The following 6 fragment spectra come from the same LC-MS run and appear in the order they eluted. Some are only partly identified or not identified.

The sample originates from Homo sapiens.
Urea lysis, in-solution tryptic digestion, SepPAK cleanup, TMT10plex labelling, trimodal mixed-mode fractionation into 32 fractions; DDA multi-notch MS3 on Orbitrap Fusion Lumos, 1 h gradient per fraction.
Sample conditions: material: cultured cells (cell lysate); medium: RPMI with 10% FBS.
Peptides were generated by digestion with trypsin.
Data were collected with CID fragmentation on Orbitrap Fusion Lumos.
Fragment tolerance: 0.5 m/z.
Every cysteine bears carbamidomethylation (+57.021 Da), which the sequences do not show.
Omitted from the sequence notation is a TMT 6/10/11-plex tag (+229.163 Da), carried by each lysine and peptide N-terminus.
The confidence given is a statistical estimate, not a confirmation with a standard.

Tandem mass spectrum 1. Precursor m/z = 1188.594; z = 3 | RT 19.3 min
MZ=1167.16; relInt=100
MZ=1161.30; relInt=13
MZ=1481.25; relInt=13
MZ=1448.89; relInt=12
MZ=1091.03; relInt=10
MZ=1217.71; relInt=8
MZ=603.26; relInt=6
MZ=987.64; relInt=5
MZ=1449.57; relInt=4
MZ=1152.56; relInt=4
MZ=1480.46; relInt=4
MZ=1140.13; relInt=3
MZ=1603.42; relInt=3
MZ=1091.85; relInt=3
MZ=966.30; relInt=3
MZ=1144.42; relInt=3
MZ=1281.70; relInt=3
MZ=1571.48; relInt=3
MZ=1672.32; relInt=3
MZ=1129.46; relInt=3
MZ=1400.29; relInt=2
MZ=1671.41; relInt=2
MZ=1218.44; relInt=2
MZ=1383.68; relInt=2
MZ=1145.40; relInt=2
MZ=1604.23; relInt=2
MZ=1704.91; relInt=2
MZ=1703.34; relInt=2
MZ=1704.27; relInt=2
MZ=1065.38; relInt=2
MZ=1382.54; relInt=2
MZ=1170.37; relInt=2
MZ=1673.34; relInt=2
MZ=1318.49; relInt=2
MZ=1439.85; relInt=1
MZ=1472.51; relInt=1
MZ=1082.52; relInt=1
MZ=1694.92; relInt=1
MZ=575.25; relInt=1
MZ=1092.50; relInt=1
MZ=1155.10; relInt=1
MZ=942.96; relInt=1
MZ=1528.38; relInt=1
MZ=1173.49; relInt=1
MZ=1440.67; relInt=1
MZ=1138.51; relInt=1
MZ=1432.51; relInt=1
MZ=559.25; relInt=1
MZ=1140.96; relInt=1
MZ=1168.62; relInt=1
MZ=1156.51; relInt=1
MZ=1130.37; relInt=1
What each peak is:
- 1144.42: y12
- 1091.03: y25(2+)
- 1217.71: y28(2+) +PGV
- 1281.70: y30(2+) +GA
- 987.64: y34(3+)
- 1603.42: y37(2+) +SGT
- 603.26: b4
- 1129.46: b10
- 1130.37: b10 iso1
- 1145.40: y12 iso1
Suggested sequence: QSGTPPGM[Oxidation]GAPGVPGAAGVGGAGGREPSTASGGGQLNR isolated at M+1
Confidence: medium
Runners-up: QSGTPP[Oxidation]GMGAPGVPGAAGVGGAGGREPSTASGGGQLNR isolated at M+1 - very low
Taxon: Homo sapiens

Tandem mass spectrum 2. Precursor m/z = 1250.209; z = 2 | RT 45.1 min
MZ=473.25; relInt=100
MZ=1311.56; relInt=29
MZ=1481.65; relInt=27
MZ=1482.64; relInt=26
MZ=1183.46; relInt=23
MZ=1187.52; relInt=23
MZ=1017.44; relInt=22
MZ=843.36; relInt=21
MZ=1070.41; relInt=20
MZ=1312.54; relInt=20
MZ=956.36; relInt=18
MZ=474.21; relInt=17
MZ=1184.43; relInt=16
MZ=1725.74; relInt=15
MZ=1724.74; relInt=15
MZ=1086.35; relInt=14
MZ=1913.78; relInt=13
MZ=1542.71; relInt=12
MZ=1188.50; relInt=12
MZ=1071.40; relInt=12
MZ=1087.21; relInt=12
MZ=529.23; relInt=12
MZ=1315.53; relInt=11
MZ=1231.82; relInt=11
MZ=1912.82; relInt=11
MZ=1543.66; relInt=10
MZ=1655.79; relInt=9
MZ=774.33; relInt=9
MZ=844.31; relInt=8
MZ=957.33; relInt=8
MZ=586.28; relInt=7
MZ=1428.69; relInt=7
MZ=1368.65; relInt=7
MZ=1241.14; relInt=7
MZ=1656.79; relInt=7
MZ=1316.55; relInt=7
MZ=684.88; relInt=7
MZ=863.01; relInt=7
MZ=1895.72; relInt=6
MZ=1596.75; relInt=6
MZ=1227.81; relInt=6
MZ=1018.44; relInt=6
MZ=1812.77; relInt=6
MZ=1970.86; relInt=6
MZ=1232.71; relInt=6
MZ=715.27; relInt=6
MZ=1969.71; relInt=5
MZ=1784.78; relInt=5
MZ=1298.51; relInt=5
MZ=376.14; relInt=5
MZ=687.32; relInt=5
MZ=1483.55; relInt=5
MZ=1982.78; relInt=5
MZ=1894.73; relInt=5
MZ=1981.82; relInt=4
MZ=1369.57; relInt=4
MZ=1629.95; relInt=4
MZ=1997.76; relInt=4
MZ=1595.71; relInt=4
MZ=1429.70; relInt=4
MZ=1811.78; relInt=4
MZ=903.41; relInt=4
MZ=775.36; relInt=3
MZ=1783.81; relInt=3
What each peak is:
- 376.14: y1 +K
- 473.25: y2 +P
- 586.28: y3 +I
- 687.32: y4 +T
- 774.33: y5 +S
- 903.41: y6 +E
- 1017.44: y7 +N
- 1187.52: y9 +GI
- 1315.53: y10 +Q
- 1428.69: y11 +L
- 1542.71: y12 +N
- 1655.79: y13 +L
- 529.23: b3 +LGE
- 715.27: b4 +W
- 843.36: b5 +Q
- 956.36: b6 +L
- 1070.41: b7 +N
- 1183.46: b8 +L
- 1311.56: b9 +Q
- 1368.65: b10 +G
- 1481.65: b11 +I
- 1595.71: b12 +N
- 1724.74: b13 +E
- 1811.78: b14 +S
- 1912.82: b15 +T
- 1298.51: y10-NH3
- 1894.73: b15-H2O
- 1895.72: b15-NH3
- 474.21: y2 iso1
- 775.36: y5 iso1
- 844.31: b5 iso1
- 957.33: b6 iso1
- 1018.44: y7 iso1
- 1071.40: b7 iso1
- 1184.43: b8 iso1
- 1188.50: y9 iso1
- 1312.54: b9 iso1
- 1316.55: y10 iso1
- 1369.57: b10 iso1
- 1429.70: y11 iso1
- 1482.64: b11 iso1
- 1543.66: y12 iso1
- 1656.79: y13 iso1
- 1725.74: b13 iso1
- 1913.78: b15 iso1
Suggested sequence: LGEWQLNLQGINESTIPK isolated at M+1
Confidence: fairly high
Runners-up: none close
Bonds covered: 15 of 17
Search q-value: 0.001
Taxon: Homo sapiens

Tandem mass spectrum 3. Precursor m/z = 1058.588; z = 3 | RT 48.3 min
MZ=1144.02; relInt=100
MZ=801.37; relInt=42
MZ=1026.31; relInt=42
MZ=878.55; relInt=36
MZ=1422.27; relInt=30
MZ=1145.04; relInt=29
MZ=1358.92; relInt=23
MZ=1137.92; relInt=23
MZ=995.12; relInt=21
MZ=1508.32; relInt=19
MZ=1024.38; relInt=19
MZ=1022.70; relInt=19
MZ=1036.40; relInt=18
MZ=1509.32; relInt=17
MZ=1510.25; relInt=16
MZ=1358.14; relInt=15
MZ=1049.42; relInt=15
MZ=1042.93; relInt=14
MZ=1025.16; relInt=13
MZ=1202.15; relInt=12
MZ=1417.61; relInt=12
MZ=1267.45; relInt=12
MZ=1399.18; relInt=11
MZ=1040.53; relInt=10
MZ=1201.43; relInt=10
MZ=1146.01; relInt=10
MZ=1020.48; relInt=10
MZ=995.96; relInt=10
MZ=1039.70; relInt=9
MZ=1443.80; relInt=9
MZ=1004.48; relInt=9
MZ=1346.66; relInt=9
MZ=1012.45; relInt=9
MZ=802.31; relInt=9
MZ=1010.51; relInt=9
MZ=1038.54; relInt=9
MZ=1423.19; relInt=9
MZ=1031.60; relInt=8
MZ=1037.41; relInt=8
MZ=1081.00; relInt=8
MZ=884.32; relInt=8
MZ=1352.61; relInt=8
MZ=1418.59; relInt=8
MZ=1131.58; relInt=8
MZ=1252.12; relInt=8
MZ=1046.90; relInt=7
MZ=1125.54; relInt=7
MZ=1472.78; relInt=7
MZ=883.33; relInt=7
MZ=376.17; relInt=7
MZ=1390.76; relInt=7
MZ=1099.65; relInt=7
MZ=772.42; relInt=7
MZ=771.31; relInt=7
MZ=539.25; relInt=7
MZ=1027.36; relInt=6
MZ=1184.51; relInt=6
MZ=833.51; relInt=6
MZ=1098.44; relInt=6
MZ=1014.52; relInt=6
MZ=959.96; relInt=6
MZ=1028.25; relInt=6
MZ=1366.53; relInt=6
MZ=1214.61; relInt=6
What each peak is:
- 376.17: y1 +K
- 539.25: y2 +Y
- 771.31: y4 +MT
- 884.32: y5 +L
- 1012.45: y6 +Q
- 1125.54: y7 +L
- 1417.61: y9 +YE
- 995.12: y12(2+) +VKD
- 883.33: b5
- 1184.51: b8 +STI
- 878.55: b11(2+) +VKD
- 959.96: b12(2+) +Y
- 1024.38: b13(2+) +E
- 1081.00: b14(2+) +L
- 1202.15: b16(2+) +QL
- 1267.45: b17(2+) +M
- 1399.18: b19(2+) or y19(2+)
- 1418.59: y9 iso1
Suggested sequence: FSQQYSTIVKDYELQLMTYK isolated at M+1
Confidence: high
Runners-up: none close
Bonds covered: 11 of 19
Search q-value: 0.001
Taxon: Homo sapiens

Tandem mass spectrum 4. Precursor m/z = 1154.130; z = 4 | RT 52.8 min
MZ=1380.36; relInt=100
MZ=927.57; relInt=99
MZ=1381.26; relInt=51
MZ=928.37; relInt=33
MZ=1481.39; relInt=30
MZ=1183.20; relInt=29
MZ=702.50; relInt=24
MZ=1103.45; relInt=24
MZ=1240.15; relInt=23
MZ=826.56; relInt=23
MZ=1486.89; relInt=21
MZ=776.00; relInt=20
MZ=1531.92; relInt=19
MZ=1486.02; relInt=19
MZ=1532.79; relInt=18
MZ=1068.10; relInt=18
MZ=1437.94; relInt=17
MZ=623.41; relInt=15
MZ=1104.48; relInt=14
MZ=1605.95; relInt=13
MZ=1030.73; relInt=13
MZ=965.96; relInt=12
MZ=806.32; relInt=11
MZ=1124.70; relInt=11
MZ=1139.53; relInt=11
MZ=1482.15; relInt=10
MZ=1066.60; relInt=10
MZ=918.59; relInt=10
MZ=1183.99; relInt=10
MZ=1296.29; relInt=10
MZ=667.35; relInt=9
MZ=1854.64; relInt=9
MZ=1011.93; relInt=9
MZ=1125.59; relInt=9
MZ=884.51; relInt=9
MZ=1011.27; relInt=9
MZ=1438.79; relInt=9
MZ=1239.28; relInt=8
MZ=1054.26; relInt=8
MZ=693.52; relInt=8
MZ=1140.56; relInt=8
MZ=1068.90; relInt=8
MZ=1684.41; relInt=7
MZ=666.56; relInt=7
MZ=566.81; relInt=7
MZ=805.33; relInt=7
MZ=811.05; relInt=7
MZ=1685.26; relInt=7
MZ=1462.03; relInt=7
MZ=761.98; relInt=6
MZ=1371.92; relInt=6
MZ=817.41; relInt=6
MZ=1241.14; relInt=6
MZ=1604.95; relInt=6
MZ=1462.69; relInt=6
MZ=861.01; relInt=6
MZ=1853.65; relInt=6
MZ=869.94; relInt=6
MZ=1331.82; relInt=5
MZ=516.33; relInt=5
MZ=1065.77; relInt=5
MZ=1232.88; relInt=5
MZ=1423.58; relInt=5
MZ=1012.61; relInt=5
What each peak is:
- 806.32: y5
- 1103.45: y8 +PTV
- 811.05: y10(2+) +CK
- 965.96: y12(2+) +YF
- 1030.73: y13(2+) +E
- 1139.53: y15(2+) +FA
- 1183.20: y16(2+) +S
- 1296.29: y18(2+) +LL
- 1331.82: y19(2+) +A
- 1380.36: y20(2+) +P
- 1437.94: y21(2+) +D
- 1481.39: y22(2+) +S
- 1531.92: y23(2+) +T
- 1684.41: y26(2+) +SAF
- 516.33: b5(2+)
- 566.81: b6(2+) +T
- 623.41: b7(2+) +I
- 667.35: b8(2+) +S
- 702.50: b9(2+) +A
- 776.00: b10(2+) +F
- 826.56: b11(2+) +T
- 869.94: b12(2+) +S
- 927.57: b13(2+) +D
- 1011.93: b15(2+) +PA
- 1068.10: b16(2+) +L
- 1124.70: b17(2+) +L
- 1423.58: b22(2+)
- 1854.64: b27(2+)
- 1232.88: b19-H2O(2+)
- 884.51: b4-H2O or y11(2+)
- 1104.48: y8 iso1
Suggested sequence: AFKPETISAFTSDPALLSFAEYFCKPTVNMGQK isolated at M+1
Confidence: high
Runners-up: none close
Bonds covered: 21 of 32
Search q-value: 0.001
Taxon: Homo sapiens

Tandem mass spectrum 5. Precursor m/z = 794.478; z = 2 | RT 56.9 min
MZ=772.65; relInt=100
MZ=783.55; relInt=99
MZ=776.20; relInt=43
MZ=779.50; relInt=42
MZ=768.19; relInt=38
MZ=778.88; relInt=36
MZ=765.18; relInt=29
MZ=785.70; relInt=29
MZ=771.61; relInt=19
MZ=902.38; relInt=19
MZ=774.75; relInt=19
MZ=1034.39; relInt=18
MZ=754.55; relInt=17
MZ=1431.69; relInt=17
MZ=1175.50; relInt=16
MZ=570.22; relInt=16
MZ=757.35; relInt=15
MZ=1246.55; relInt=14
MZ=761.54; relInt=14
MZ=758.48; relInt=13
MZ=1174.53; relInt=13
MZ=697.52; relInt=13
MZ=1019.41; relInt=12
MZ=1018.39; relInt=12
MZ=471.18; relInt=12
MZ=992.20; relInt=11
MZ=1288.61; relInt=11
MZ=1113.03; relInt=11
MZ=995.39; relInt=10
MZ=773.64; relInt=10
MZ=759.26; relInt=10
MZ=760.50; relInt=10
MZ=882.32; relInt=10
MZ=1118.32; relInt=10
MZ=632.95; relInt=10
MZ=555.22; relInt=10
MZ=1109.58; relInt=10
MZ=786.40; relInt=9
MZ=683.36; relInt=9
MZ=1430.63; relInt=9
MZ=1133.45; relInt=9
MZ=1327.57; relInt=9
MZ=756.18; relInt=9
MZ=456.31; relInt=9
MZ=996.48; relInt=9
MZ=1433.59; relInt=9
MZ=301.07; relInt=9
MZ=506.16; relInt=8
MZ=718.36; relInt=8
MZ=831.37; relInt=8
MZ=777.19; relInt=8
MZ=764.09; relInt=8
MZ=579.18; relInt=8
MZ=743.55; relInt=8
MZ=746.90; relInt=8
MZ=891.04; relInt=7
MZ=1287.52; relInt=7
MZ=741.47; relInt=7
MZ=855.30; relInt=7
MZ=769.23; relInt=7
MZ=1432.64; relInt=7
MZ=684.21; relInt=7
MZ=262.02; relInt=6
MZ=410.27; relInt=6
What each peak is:
- 262.02: y2 +SR
- 1018.39: y8
- 1174.53: y10 +GV
- 1287.52: y11 +L
- 301.07: b1 +A
- 471.18: b3 +LG
- 570.22: b4 +V
- 683.36: b5 +L
- 754.55: b6 +A
- 882.32: b7 +Q
- 995.39: b8 +L
- 785.70: prec-H2O(2+)
Suggested sequence: ALGVLAQLIW[Dioxidation]SR
Confidence: low
Runners-up: none close

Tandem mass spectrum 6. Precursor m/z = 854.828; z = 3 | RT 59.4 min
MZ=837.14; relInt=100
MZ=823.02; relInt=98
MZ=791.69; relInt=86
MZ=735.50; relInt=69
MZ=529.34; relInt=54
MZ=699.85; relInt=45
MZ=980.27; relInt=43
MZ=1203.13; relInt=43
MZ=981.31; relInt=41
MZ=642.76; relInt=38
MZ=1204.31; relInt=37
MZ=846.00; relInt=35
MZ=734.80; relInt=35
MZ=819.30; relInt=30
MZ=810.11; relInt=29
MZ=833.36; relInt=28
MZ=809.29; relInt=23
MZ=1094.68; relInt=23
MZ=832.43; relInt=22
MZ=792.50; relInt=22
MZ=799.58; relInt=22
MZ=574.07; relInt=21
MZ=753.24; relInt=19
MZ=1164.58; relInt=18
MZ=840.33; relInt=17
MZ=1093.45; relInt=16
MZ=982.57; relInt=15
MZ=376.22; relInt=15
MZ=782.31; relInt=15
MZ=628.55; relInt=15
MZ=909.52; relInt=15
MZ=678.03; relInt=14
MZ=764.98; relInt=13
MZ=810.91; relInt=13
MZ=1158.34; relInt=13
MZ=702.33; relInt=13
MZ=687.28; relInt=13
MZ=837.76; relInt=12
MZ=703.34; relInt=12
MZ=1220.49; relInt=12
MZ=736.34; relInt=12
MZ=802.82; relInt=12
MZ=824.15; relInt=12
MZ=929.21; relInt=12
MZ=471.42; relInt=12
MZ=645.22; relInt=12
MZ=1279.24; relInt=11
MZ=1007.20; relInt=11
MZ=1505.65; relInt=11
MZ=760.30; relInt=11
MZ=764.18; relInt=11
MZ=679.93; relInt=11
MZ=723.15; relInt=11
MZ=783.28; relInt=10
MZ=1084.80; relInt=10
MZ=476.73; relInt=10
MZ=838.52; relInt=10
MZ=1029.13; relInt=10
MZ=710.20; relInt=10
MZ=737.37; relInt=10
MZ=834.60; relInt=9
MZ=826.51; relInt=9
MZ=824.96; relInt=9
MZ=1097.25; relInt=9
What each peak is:
- 980.27: y8
- 1093.45: y9 +L
- 1164.58: y10 +A
- 753.24: y13(2+) +LLN
- 529.34: b5(2+)
- 642.76: b7(2+) +LL
- 699.85: b8(2+) +N
- 734.80: b9(2+) +A
- 791.69: b10(2+) +L
- 840.33: b11(2+) +P
Suggested sequence: ELIKDLLNALPNMFTNTR isolated at M+1
Confidence: low
Runners-up: ELIKDLLN[Deamidated]ALPNMFTNTR - very low